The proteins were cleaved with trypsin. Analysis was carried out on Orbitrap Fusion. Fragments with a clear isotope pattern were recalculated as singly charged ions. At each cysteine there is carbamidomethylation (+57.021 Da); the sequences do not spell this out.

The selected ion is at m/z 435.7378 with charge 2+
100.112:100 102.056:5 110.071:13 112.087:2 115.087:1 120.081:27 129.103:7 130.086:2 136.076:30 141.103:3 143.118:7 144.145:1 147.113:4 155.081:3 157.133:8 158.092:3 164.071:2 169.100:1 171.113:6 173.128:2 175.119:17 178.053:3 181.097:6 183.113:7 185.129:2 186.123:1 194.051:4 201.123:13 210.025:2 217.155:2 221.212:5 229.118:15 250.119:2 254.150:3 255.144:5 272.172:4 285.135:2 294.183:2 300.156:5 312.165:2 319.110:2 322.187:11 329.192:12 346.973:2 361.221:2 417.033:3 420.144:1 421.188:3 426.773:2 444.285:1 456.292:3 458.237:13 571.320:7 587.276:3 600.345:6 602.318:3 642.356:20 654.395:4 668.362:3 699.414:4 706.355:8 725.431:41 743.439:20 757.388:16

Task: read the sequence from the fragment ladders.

The precursor ion (m/z 435.7378, charge 2+) has a neutral mass of 869.461 Da.

Reading the y ions from the C-terminus, with water plus a proton (19.018) as the start:
y1 175.119: +156.101 = R
y2 272.172: +97.053 = P
y3 329.192: +57.020 = G
y4 458.237: +129.045 = E
y5 571.320: +113.083 = L/I
y6 642.356: +71.036 = A
y7 757.388: +115.032 = D
What is left from the last y ion to MH+: 113.08 = L/I

Reading the b ions from the N-terminus, with a proton (1.007) as the start:
b2 229.118: +228.111 = possibly D + L/I, or E + V, or M + P (order not shown)
b3 300.156: +71.038 = A

The matched sequence, LDALEGPR, has a theoretical mass of 869.461 Da. The mass differences alone cannot distinguish L from I.

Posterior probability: 0.99
Matched peaks:
* 102.06 = imm E
* 112.09 = imm R-NH3
* 158.09 = y1-NH3
* 175.12 = y1
* 201.12 = a2
* 229.12 = b2
* 255.14 = y2-NH3
* 272.17 = y2
* 300.16 = b3
* 312.17 = y3-NH3
* 329.19 = y3
* 458.24 = y4
* 571.32 = y5
* 642.36 = y6
* 757.39 = y7